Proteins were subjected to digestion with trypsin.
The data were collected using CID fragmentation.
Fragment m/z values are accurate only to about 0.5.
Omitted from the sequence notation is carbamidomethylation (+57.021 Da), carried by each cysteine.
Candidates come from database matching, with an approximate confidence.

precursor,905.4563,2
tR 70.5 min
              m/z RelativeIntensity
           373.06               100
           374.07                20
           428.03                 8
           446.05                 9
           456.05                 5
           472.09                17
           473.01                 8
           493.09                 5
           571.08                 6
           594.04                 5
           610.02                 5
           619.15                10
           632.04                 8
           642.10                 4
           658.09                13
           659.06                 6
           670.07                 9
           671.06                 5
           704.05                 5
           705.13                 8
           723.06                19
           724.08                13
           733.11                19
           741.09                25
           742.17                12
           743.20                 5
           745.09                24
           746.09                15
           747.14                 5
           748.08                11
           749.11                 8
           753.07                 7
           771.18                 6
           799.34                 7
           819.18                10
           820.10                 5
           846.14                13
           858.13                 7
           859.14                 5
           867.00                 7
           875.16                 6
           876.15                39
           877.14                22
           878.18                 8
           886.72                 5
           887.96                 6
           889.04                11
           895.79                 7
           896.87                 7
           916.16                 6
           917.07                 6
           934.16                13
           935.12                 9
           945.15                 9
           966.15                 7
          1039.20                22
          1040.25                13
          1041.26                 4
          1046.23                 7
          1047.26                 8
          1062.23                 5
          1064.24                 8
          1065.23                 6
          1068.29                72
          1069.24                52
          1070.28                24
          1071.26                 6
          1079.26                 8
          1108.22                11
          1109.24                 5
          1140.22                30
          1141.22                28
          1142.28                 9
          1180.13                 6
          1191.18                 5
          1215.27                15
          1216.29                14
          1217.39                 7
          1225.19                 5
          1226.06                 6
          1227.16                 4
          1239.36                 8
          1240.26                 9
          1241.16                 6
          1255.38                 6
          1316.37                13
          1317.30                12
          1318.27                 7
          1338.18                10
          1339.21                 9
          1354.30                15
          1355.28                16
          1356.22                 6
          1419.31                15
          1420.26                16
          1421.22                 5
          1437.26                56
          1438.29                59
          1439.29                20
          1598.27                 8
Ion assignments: y(3) (373.06), y(3) iso1 (374.07), a(4) (428.03), b(4) (456.05), y(4) (472.09), b(5) (571.08), y(5) (619.15), a(6) (642.10), b(6) (670.07), b(6) iso1 (671.06), y(6) (748.08), b(7)-H2O (753.07), b(7) (771.18), y(14) 2+ (799.34), y(7) (819.18), y(7) iso1 (820.10), y(8)-H2O (858.13), y(8) (876.15), y(8) iso1 (877.14), b(8)-H2O (916.16), b(8) (934.16), b(8) iso1 (935.12), y(9) (1039.20), y(9) iso1 (1040.25), b(10) (1062.23), y(10) (1140.22), y(10) iso1 (1141.22), b(11) (1191.18), y(11) (1239.36), b(12) (1338.18), b(12) iso1 (1339.21), y(12) (1354.30), y(12) iso1 (1355.28), b(13)-H2O (1419.31), b(13) (1437.26), b(13) iso1 (1438.29)
First choice: VIGWDVTYGAEFVPEK (confidence 0.99)
Elemental formula: C86H124N18O25; Theoretical neutral mass: 1808.8985 Da; Bond coverage: 11 of 15; Observed mass: 1808.898 Da; Residues whose order the peaks leave open: V1-I2, G3-W4, P14-K16